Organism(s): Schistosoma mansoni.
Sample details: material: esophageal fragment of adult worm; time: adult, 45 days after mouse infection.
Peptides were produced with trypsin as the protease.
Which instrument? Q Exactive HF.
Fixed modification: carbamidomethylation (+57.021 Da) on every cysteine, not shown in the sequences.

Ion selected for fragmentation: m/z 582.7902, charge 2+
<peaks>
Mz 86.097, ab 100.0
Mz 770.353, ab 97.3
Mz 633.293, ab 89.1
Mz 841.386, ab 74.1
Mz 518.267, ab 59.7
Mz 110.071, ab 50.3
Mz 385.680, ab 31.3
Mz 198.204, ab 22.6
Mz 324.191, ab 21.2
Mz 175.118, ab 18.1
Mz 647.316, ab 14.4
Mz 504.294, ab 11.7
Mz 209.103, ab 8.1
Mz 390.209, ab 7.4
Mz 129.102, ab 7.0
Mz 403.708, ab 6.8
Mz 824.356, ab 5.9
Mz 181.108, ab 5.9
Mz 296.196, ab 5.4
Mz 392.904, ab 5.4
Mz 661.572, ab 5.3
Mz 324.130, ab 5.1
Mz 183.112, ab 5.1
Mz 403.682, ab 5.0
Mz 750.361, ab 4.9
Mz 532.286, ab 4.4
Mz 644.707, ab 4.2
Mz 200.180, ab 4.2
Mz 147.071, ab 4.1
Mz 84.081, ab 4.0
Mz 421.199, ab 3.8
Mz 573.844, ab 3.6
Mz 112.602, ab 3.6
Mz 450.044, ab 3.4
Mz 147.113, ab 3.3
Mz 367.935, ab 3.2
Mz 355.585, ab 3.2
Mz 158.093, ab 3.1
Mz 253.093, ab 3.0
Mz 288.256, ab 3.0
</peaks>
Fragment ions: {"y1": 175.118, "y3": 390.209, "y4": 518.267, "y5": 633.293, "y6": 770.353, "y6++": 385.680, "y7": 841.386, "y7++": 421.199, "b3": 324.191, "b5": 532.286, "b6": 647.316, "y1-NH3": 158.093, "y7-NH3": 824.356, "a2": 183.112, "a3": 296.196, "a5": 504.294, "int AH-CO": 181.108, "int AH": 209.103, "int HD": 253.093, "int AHD": 324.130, "imm. L/I": 86.097, "imm. H": 110.071}
Possible identities:
#1 [Gln->pyro-Glu]-QVIAHDQQSR - secure, 99%
Molecular formula: C48H77N17O17 | Calculated monoisotopic mass: 1163.5683 Da | Bonds covered: 6 of 9 | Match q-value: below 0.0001 | Neutral mass: 1163.566 Da | Order not shown by the fragments: Q1-I3, Q8-S9